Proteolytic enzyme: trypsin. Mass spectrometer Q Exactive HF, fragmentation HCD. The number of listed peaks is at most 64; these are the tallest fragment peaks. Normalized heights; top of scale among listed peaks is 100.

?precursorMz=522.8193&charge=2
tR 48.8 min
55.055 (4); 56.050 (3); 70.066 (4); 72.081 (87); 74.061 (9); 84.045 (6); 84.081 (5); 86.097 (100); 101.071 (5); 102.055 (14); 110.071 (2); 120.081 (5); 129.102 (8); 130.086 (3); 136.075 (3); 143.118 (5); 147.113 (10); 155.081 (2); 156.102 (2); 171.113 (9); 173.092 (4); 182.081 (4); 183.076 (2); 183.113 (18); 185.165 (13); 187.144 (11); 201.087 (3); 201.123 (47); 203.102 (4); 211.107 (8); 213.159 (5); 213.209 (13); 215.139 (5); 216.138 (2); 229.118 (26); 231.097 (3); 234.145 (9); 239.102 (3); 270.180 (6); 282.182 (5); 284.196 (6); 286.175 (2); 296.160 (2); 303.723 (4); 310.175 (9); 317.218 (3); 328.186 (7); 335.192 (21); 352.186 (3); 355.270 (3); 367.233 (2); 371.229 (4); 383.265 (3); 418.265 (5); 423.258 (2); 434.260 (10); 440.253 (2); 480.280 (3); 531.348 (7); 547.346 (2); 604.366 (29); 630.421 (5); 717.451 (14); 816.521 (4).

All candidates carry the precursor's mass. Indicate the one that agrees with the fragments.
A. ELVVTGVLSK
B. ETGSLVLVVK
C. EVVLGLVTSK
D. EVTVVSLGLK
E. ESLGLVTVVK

Option: C; peptide: EVVLGLVTSK. b and y ions that find a matching peak: 3 for A, 2 for B, 10 for C, 4 for D and 1 for E.

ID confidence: 99%
Annotation: 147.113 = y1; 234.145 = y2; 335.192 = y3; 434.260 = y4; 547.346 = y5; 604.366 = y6; 717.451 = y7; 816.521 = y8; 229.118 = b2; 328.186 = b3; 129.102 = y1-H2O; 130.086 = y1-NH3; 211.107 = b2-H2O; 310.175 = b3-H2O; 423.258 = b4-H2O; 480.280 = b5-H2O; 102.055 = a1; 201.123 = a2; 143.118 = internal LG-CO; 171.113 = internal LG; 185.165 = internal VL-CO; 213.159 = internal VL; 270.180 = internal VLG; 284.196 = internal LGL; 371.229 = internal GLVT; 383.265 = internal VLGL; 72.081 = imm. V; 74.061 = imm. T; 84.045 = imm. E-H2O; 84.081 = imm. K-NH3; 86.097 = imm. L/I